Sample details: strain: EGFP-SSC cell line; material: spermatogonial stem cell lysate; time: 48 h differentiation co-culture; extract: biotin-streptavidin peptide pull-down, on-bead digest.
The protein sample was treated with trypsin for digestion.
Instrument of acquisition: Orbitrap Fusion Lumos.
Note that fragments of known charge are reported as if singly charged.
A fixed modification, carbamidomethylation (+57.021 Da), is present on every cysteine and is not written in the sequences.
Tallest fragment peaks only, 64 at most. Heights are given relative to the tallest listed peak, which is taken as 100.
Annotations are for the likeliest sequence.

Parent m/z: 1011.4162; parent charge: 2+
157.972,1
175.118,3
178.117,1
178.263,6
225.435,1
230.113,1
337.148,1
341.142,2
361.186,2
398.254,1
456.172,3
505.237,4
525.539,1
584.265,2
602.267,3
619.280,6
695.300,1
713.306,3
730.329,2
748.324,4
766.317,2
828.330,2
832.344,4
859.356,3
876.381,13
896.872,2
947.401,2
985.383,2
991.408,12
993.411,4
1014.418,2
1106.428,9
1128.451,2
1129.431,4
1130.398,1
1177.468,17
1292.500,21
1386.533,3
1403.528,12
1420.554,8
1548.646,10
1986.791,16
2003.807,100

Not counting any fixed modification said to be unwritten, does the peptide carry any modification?
Modifications to report: none.

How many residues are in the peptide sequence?
The peptide is 18 residues long.

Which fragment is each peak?
175.118 is y1 | 230.113 is b2 | 341.142 is b3-H2O | 361.186 is y3 | 456.172 is b4-H2O | 505.237 is y5 | 584.265 is b5-H2O | 602.267 is b5 | 619.280 is y6 | 713.306 is b6-NH3 | 730.329 is b6 | 748.324 is y7 | 766.317 is y14-NH3^2 | 828.330 is b7-NH3 | 832.344 is y15^2 | 859.356 is y8-NH3 | 876.381 is y8 | 896.872 is y16^2 | 947.401 is y17^2 | 991.408 is y9 | 1014.418 is b9-NH3 | 1106.428 is y10 | 1128.451 is b10-H2O | 1129.431 is b10-NH3 | 1177.468 is y11 | 1292.500 is y12 | 1386.533 is b12-NH3 | 1403.528 is b12 | 1420.554 is y13 | 1548.646 is y14

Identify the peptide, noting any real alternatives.
QTEDKQDADDQENGSGER (99%)

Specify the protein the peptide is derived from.
Guanine nucleotide-binding protein-like 3 (Gnl3, Q8CI11), residues 471 to 488.

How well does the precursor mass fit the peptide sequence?
The error is -1.4 ppm relative to the theoretical m/z of 1011.4176.

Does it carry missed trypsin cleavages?
The missed-cleavage count is 1, with no cut after K5.

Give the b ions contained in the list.
b2, b5, b6 and b12.